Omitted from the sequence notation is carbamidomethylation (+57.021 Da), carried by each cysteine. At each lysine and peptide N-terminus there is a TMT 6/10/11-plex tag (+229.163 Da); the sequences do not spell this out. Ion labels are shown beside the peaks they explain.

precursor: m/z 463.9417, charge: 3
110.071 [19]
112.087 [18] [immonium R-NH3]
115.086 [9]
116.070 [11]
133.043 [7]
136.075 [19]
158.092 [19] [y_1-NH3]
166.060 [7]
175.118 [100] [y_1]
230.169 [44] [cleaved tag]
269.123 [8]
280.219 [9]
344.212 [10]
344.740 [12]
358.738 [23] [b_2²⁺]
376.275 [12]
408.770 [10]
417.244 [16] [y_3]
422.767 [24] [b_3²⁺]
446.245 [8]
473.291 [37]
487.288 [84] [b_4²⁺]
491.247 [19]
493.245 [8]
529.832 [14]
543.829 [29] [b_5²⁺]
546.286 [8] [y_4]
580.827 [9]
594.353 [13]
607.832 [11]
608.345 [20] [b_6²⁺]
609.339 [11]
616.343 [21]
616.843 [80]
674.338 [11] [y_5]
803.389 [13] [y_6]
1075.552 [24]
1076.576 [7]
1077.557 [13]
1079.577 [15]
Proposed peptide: KEQELER
Certainty: possible
Next best: KEQEIER (possible)
I/L variants: identical fragment masses.
Neutral mass: 1388.803 Da

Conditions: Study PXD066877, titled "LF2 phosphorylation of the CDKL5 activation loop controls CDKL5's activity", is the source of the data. Derived from Chlamydomonas reinhardtii. Recorded for this sample: method: TMT 6-plex, Q Exactive Plus. Proteolytic enzyme: trypsin. The peptide ions were fragmented by HCD.